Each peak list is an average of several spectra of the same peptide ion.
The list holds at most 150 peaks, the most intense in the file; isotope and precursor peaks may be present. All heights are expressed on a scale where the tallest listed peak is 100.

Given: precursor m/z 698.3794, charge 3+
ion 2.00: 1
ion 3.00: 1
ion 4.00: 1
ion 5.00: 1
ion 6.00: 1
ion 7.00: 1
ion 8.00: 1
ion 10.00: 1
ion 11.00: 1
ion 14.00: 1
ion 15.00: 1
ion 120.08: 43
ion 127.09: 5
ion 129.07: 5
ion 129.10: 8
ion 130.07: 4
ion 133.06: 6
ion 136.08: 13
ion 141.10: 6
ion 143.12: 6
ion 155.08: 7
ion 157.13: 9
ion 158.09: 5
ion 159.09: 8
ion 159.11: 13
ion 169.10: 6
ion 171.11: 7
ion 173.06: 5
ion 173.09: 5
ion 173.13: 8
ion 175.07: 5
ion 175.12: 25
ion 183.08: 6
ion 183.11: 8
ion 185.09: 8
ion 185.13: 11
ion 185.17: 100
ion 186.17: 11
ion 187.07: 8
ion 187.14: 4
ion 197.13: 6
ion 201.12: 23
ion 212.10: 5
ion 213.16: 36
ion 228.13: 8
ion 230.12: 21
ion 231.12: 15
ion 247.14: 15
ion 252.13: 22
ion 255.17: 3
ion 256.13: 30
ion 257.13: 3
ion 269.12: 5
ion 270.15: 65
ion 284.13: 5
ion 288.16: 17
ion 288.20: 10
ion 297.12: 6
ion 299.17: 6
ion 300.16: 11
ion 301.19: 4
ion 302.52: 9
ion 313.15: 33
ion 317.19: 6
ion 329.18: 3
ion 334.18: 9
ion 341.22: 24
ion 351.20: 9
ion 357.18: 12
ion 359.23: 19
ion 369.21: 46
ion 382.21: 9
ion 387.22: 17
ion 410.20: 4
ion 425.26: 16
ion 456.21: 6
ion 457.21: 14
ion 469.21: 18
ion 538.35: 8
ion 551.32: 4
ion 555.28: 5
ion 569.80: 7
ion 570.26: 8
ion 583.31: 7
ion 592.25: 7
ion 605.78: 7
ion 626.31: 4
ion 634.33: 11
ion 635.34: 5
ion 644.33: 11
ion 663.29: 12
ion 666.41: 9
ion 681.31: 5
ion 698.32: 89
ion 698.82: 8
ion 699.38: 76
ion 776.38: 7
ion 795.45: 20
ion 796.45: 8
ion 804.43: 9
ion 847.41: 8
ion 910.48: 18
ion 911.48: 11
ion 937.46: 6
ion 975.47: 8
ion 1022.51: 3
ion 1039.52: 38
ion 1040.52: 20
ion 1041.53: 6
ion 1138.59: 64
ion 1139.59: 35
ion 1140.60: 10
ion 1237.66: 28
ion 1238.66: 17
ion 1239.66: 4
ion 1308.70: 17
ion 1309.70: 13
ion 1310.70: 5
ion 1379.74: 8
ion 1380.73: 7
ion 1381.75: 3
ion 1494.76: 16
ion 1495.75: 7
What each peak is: y1-NH3 at 158.09; y1 at 175.12; a2 at 185.17; a2 13C at 186.17; b2 at 213.16; y2 at 288.20; LDA internal at 300.16; AAVV internal at 341.22; DAAV internal at 357.18; a4 at 359.23; b4-H2O at 369.21; b4 at 387.22; y3 at 425.26; y4 at 538.35; y9++ at 569.80; y5 at 666.41; y6 at 795.45; y6 13C at 796.45; y14++ at 804.43; y7 at 910.48; y7 13C at 911.48; y8 at 1039.52; y8 13C at 1040.52; y8 13C2 at 1041.53; y9 at 1138.59; y9 13C at 1139.59; y9 13C2 at 1140.60; y10 at 1237.66; y10 13C at 1238.66; y10 13C2 at 1239.66; y11 at 1308.70; y11 13C at 1309.70; y11 13C2 at 1310.70; y12 at 1379.74; y12 13C at 1380.73; y12 13C2 at 1381.75; y13 at 1494.76; y13 13C at 1495.75
Likeliest peptide: LVSSVLDAAVVEDEQIHLR
Confidence in the match: 99%
Molecular formula: C91H153N25O31

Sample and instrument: The sample derives from Escherichia coli. Ion dissociation was performed by HCD.